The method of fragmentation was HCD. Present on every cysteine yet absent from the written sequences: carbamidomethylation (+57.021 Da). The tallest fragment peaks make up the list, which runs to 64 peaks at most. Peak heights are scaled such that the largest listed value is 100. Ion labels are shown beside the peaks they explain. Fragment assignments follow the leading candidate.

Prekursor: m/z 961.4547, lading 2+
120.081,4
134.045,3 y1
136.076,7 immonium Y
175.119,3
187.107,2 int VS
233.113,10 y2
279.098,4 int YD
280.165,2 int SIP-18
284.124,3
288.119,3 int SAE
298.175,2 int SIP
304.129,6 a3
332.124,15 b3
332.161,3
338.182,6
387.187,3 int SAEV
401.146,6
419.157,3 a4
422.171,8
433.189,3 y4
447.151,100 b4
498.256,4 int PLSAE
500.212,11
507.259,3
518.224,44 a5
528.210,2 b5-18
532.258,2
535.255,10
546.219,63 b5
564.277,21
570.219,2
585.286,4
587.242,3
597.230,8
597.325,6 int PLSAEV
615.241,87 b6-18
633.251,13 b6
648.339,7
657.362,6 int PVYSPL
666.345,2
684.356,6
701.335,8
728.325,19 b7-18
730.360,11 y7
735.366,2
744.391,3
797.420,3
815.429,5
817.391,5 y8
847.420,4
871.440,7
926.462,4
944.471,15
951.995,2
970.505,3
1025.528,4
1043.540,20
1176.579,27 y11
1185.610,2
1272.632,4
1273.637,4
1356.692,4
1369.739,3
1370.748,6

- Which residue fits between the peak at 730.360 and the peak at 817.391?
  Delta = 87.031; match: serine (S) (residue mass 87.032).

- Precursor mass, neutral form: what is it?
  By the relation M = (m/z − 1.00728) × 2, M is 1920.895 Da.

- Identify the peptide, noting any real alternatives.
  1. [Gln->pyro-Glu]-QGYDVSIPVYSPLSAEVD: 99%